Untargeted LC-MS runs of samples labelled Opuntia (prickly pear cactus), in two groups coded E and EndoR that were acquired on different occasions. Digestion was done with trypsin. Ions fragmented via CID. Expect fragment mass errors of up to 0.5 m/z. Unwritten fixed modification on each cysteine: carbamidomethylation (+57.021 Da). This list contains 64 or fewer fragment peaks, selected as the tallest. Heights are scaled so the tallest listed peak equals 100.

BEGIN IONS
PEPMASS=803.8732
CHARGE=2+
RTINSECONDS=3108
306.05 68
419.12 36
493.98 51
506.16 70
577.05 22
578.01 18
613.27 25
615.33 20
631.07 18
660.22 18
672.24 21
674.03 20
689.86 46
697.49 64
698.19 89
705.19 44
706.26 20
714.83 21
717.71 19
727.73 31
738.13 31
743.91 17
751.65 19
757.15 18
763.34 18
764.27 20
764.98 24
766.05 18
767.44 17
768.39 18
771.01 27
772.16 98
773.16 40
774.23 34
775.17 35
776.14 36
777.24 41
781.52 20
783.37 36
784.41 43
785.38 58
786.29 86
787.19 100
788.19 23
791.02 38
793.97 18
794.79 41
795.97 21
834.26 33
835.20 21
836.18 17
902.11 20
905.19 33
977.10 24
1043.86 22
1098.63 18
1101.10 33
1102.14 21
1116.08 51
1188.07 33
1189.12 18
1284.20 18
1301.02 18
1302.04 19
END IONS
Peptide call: DLSADEAAEQASIMR
Confidence: near certain
Other possibilities: nothing close
PTMs: none
Elemental formula: C64H107N19O27S
Monoisotopic mass: 1605.7305 Da
Explained intensity: 22%
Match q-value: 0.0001
Neutral mass: 1605.732 Da
Interpreted peaks: [(306.05, "y2"), (419.12, "y3"), (506.16, "y4"), (577.05, "y5"), (631.07, "b6"), (689.86, "y13++"), (705.19, "y6"), (706.26, "y6 13C"), (794.79, "precursor-H2O++"), (834.26, "y7"), (835.20, "y7 13C"), (902.11, "b9"), (905.19, "y8")]